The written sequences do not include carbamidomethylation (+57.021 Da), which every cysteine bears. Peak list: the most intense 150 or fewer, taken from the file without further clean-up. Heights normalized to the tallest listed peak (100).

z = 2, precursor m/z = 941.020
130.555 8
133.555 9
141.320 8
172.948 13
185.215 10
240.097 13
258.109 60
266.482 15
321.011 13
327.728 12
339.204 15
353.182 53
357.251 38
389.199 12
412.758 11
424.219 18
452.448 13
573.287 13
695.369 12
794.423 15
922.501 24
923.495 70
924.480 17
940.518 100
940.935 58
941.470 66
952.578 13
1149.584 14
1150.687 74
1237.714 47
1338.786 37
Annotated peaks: 357.251 y3 +PLK, 952.578 y9, 1150.687 y11 +PT, 1237.714 y12 +S, 1338.786 y13 +T, 258.109 b2 +EQ, 240.097 b2-H2O, 353.182 b3-H2O, 424.219 b4-H2O, 339.204 internal PLQ
Top hit: EQLATTSPTPLQASVPLK
Confidence in the match: probable
Mods: none
Monoisotopic mass: 1880.0255 Da
Share of listed intensity explained: 42%
Backbone bonds with an ion: 6 of 17
Neutral mass: 1880.025 Da
Order taken from the database: E1-Q2, L3-T5, P8-T9, P10-V15, P16-K18

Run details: Organisms in this study: Spodoptera frugiperda and Trichoplusia ni. Conditions of this sample: strain: High Five; material: cells; extract: tryptic peptides, high pH reversed-phase prefractionated; method: MaxQuant Andromeda peak list, HCD FTMS. Proteins were digested with trypsin. Where isotope peaks gave a fragment's charge, it was converted to its singly charged m/z.